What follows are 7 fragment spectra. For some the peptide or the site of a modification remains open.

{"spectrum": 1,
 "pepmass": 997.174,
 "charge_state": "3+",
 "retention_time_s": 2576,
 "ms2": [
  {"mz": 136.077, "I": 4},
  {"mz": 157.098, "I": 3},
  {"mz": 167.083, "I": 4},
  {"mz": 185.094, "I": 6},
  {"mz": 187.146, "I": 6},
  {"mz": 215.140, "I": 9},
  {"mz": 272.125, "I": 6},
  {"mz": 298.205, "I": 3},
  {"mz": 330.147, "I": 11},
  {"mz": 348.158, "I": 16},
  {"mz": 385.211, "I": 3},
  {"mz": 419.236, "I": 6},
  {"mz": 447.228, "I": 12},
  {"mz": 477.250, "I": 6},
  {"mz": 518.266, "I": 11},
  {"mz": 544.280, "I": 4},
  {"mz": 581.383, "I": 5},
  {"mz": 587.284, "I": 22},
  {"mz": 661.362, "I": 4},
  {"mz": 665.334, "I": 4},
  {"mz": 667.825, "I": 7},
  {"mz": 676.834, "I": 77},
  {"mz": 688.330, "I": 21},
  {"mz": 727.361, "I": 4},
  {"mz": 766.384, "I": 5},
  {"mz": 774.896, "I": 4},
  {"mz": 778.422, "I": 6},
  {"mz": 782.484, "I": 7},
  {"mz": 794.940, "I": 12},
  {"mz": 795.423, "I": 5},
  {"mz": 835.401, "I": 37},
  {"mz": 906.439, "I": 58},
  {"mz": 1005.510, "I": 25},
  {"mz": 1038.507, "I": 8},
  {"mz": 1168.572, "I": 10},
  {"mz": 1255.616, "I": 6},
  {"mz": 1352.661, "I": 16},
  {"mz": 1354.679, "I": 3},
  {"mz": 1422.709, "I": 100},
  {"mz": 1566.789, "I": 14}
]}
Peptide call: GRVEIIANDQGNRITPSYVAFTPEGER
Confidence: 90%
Mods: none; From protein: Endoplasmic reticulum chaperone BiP (HSPA5, P11021); Residues: 48-74; Protein's organism: Homo sapiens
Explained peaks: 136.077 Imm-Y, 157.098 internal PS-28, 167.083 internal PS-18, 185.094 internal PS, 187.146 internal IT-28, 215.140 internal IT, 330.147 internal PSY-18, 348.158 internal PSY, 419.236 internal VAFT, 447.228 internal PSYV, 518.266 internal PSYVA, 587.284 y5, 665.334 internal PSYVAF, 667.825 y12-18(2+), 676.834 y12(2+), 688.330 y6, 727.361 y13(2+), 774.896 y14-18(2+), 835.401 y7, 906.439 y8, 1005.510 y9, 1168.572 y10, 1255.616 y11, 1352.661 y12, 1566.789 y14

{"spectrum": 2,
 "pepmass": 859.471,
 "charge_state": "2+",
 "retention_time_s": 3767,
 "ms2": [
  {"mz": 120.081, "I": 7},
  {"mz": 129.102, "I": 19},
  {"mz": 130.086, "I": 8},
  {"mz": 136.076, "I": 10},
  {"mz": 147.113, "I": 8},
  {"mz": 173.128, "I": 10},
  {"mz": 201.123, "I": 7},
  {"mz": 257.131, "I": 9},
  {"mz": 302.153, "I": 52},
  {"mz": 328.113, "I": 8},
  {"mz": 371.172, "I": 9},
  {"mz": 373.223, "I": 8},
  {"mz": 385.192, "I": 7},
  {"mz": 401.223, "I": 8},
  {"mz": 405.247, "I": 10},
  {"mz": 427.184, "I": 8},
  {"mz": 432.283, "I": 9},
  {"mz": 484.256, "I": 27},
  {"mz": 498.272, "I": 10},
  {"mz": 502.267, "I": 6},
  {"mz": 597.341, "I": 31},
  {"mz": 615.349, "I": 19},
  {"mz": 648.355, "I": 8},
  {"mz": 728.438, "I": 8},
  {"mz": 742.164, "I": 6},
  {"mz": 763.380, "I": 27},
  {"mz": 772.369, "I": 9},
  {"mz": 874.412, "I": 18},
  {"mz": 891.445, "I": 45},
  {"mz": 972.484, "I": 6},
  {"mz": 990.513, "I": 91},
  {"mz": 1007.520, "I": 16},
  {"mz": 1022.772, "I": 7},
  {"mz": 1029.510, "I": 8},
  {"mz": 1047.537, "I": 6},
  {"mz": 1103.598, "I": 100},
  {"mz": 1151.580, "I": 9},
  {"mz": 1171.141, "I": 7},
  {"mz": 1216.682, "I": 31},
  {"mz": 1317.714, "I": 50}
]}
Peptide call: LGMVTILVQDTDTALK
Confidence: 99%
Mods: none; From protein: Bifunctional epoxide hydrolase 2 (EPHX2, P34913); Residues: 196-211; Protein's organism: Homo sapiens
Explained peaks: 129.102 y1-18, 130.086 y1-17, 147.113 y1, 173.128 internal VT-28, 201.123 internal VT, 302.153 b3, 401.223 b4, 432.283 y4, 484.256 b5-18, 502.267 b5, 597.341 b6-18, 615.349 b6, 648.355 y6, 728.438 b7, 763.380 y7, 874.412 y8-17, 891.445 y8, 990.513 y9, 1103.598 y10, 1216.682 y11, 1317.714 y12

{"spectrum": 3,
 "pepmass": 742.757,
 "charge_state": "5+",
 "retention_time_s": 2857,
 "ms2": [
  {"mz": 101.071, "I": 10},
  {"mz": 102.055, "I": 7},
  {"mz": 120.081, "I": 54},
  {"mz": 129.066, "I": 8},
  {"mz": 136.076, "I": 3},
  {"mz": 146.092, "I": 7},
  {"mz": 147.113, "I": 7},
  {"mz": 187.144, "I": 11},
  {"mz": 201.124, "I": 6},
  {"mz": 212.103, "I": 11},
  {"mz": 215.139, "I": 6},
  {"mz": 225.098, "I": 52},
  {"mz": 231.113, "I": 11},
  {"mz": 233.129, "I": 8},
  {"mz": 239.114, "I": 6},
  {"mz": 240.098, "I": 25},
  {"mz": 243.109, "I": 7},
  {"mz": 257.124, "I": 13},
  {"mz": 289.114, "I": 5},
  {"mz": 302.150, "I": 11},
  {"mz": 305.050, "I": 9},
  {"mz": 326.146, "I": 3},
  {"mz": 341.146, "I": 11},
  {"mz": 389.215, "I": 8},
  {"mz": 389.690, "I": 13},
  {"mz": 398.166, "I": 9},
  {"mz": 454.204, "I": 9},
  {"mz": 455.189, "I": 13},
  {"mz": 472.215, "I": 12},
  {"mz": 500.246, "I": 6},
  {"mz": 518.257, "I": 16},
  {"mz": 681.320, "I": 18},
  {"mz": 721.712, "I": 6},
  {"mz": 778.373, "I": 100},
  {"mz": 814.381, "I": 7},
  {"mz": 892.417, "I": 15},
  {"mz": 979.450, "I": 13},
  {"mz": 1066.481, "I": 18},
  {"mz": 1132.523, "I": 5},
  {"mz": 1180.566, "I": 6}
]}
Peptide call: ESQ[Deamidated]KSHTITRPLESDEDEKAFTISSNPYENQK
Confidence: 60%
Could also be: ESQKSHTITRPLESDEDEKAFTISSNPYENQK picked at isotope +1, probability 30%
From protein: Paternally-expressed gene 3 protein (PEG3, Q9GZU2); Residues: 730-761; Protein's organism: Homo sapiens
Explained peaks under the best match: 101.071 Imm-Q, 102.055 a1, 120.081 Imm-F, 136.076 Imm-Y, 147.113 y1, 187.144 internal TI-28, 201.124 internal IS, 212.103 internal NP, 215.139 internal TI, 225.098 internal SH, 239.114 internal HT, 243.109 internal NQ, 289.114 internal SSN, 326.146 internal SHT, 341.146 b6-17(2+), 389.215 y3, 389.690 y6(2+), 500.246 y4-18, 518.257 y4, 681.320 y5, 778.373 y6, 892.417 y7, 979.450 y8, 1066.481 y9

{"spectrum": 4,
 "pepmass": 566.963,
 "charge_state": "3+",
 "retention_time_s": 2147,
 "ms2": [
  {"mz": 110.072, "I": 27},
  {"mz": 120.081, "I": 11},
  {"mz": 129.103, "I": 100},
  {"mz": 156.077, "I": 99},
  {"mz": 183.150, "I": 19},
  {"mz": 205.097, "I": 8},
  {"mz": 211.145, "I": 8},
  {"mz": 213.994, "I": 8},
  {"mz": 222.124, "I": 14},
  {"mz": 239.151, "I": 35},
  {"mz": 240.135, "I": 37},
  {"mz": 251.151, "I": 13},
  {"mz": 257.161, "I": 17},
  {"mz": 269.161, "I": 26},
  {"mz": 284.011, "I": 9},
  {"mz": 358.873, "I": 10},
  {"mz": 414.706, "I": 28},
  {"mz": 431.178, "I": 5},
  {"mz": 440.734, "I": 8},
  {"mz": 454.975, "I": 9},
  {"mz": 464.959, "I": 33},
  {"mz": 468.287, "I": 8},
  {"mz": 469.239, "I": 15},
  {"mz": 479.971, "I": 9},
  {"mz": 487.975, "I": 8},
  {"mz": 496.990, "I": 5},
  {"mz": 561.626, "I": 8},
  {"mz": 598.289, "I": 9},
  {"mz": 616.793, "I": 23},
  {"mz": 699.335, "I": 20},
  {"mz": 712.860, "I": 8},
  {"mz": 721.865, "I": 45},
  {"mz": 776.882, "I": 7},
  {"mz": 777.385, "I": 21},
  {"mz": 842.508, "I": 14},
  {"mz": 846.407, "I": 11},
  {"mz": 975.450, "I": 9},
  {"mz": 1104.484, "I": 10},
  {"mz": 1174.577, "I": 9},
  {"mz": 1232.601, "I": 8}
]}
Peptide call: KQPIKEEFTEAEIH
Confidence: 99%
Mods: none; From protein: Tumor protein p73 (TP73, O15350); Residues: 623-636; Protein's organism: Homo sapiens
Explained peaks: 110.072 Imm-H, 120.081 b2-18(2+), 156.077 y1, 183.150 internal PI-28, 211.145 internal PI, 239.151 b2-18, 240.135 b2-17, 251.151 y2-18, 257.161 b2, 269.161 y2, 414.706 y7-18(2+), 431.178 internal TEAE, 468.287 internal PIKE, 469.239 y4, 598.289 y5, 616.793 y10(2+), 699.335 y6, 712.860 y12-18(2+), 721.865 y12(2+), 776.882 y13-18(2+), 777.385 y13-17(2+), 846.407 y7, 975.450 y8, 1104.484 y9, 1232.601 y10

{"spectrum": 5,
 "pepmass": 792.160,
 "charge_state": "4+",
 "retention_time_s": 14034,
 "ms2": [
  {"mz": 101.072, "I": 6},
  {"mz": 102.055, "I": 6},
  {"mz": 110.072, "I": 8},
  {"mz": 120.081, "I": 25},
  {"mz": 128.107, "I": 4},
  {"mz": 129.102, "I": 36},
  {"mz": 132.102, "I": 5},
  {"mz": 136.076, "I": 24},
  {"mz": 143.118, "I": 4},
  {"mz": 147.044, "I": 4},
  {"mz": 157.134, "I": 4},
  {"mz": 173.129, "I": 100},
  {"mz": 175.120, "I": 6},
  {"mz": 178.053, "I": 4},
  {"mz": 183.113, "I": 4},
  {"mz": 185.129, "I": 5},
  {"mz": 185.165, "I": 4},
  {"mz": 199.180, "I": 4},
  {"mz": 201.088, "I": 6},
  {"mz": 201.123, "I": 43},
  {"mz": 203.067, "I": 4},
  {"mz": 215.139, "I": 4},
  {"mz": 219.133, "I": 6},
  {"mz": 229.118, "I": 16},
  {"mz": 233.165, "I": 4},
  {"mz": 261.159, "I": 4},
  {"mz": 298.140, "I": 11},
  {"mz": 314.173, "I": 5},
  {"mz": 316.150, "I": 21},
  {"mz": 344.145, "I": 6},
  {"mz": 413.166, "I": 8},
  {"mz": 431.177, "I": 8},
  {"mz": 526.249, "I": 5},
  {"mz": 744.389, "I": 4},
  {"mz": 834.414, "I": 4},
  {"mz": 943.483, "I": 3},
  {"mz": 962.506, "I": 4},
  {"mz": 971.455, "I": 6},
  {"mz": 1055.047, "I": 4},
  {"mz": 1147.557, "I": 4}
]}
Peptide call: SLDLDSIIAEVKAQYEDIAQKSKAEAESL picked at isotope +1
Confidence: 75%
Could also be: SLDLDSIIAEVKAQ[Deamidated]YEDIAQKSKAEAESL, probability 5%; SLDLDSIIAEVKAQYEDIAQ[Deamidated]KSKAEAESL, probability 5%
From protein: Keratin, type II cytoskeletal 1 (KRT1, P04264); Residues: 344-372; Protein's organism: Homo sapiens
Explained peaks under the best match: 101.072 Imm-Q, 102.055 Imm-E, 132.102 y1, 136.076 Imm-Y, 157.134 internal IA-28, 173.129 a2, 183.113 b2-18, 185.129 internal IA, 201.088 internal AE, 201.123 b2, 203.067 internal DS, 219.133 y2, 229.118 internal LD, 298.140 b3-18, 314.173 internal IAE, 316.150 b3, 344.145 internal DLD, 431.177 internal DLDS, 526.249 b5-18, 744.389 b7, 834.414 y8, 962.506 y9

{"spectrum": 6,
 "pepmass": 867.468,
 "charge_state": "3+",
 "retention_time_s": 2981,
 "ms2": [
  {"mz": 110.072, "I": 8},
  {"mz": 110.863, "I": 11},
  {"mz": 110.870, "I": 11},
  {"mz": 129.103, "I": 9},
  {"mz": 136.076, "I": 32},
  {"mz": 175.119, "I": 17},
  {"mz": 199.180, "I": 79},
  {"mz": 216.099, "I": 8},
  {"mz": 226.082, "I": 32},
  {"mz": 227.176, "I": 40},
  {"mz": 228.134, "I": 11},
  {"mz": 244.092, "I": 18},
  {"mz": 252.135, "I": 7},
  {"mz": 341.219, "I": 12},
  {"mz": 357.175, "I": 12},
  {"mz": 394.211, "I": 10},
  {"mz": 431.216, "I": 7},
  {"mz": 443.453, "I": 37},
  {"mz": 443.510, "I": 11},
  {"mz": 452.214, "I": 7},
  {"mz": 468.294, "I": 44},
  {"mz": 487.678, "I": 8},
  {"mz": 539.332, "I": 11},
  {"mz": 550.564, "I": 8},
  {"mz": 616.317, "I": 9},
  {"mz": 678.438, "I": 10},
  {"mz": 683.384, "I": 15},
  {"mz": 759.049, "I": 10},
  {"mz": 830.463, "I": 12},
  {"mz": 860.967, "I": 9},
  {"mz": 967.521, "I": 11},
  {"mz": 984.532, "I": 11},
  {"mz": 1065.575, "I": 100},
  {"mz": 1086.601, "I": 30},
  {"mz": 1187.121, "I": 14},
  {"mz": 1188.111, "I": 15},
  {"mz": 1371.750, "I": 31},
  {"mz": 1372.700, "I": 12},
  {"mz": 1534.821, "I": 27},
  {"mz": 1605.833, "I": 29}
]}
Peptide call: IIN[Deamidated]EPTAAAIAYGLDKREGEKNIL
Confidence: 60%
Could also be: something unlisted, probability 40%
Explained peaks: 136.076 Imm-Y, 199.180 a2, 227.176 b2, 228.134 internal NI, 341.219 y3-18, 1065.575 y20(2+), 1086.601 y9, 1371.750 y12, 1534.821 y13, 1605.833 y14

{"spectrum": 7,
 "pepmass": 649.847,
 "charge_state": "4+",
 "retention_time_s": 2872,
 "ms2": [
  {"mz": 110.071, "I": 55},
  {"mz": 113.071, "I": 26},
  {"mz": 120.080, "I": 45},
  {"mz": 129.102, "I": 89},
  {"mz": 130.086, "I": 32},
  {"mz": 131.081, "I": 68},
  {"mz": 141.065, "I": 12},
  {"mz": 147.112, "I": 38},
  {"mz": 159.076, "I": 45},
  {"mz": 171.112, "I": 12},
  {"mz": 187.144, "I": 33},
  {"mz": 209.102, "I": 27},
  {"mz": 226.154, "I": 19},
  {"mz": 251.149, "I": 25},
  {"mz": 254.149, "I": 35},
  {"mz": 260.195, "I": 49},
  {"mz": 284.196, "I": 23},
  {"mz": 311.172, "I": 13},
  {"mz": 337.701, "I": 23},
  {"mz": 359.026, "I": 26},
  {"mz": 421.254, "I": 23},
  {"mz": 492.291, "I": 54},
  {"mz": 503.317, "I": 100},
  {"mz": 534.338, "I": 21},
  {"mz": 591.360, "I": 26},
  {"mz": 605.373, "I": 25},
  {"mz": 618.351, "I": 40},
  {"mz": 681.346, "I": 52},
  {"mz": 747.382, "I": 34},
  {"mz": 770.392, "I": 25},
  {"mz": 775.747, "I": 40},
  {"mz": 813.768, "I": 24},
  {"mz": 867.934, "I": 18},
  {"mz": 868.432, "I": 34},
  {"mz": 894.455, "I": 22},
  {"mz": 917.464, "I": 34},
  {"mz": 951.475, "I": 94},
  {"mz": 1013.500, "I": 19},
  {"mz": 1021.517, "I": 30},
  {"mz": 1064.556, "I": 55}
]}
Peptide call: GTIGLIHAVANNQDKLGFEDGSVLK
Confidence: 99%
Mods: none; From protein: Ubiquitin carboxyl-terminal hydrolase isozyme L1 (UCHL1, P09936); Residues: 91-115; Protein's organism: Homo sapiens
Explained peaks: 110.071 Imm-H, 120.080 Imm-F, 129.102 y1-18, 130.086 y1-17, 131.081 a2, 141.065 b2-18, 147.112 y1, 159.076 b2, 171.112 internal IG, 209.102 internal HA, 251.149 internal IH, 254.149 b3-18, 260.195 y2, 284.196 internal IGL, 311.172 b4-18, 337.701 b7-18(2+), 421.254 internal GLIH, 503.317 y5, 618.351 y6, 681.346 y19(3+), 747.382 y7, 775.747 y22(3+), 867.934 y16(2+), 868.432 y16(2+) iso1, 894.455 y8, 917.464 y17(2+), 951.475 y9, 1021.517 y19(2+), 1064.556 y10

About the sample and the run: This sample is of Homo sapiens origin. The technique used to fragment the peptides was HCD.